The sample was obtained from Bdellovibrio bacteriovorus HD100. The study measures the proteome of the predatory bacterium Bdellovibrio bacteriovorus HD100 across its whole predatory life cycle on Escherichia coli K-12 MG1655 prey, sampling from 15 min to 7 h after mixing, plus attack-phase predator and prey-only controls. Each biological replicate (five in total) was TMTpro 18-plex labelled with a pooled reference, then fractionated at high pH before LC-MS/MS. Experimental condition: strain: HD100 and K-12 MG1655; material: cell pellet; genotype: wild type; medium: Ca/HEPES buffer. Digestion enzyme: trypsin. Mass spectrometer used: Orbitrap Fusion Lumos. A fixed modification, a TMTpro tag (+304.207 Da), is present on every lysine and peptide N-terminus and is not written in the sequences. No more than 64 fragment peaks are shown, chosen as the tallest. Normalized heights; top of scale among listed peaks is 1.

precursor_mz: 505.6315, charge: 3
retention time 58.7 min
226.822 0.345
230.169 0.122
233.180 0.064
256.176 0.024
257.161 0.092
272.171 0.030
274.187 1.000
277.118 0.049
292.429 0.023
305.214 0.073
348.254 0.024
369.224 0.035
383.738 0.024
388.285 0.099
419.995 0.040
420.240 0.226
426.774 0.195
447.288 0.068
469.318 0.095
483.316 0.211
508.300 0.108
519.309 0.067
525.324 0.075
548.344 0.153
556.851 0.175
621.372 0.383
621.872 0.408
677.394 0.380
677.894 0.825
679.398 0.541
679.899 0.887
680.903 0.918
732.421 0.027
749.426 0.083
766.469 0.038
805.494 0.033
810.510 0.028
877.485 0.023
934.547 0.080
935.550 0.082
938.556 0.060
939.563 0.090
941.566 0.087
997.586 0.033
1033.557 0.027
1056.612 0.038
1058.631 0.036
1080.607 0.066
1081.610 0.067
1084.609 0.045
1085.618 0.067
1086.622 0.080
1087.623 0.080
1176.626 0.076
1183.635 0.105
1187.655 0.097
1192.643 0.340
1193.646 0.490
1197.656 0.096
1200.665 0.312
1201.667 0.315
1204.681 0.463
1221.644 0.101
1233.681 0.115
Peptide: DVMVQIPRPR
Confidence: good, 90%
Other candidates: none
Modified residues: only the fixed ones | Formula: C60[13C]7H116N18[15N]2O17S | Theoretical neutral mass: 1513.8724 Da | Error: +0.2 ppm | Matched intensity: 11% | Backbone bonds with an ion: 7 of 9 | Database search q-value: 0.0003 | From protein: ABC transporter ATP-binding protein (ssuB, Q6MJM5) | Location: 221-230 | Precursor neutral mass: 1513.873 Da
Peak labels:
mz,ion
272.171,y2
305.214,intact tag
383.738,y6^2+
420.240,b1
508.300,y4-NH3
519.309,b2
525.324,y4
621.372,y5-NH3
749.426,b4
766.469,y6
877.485,b5
1087.623,b7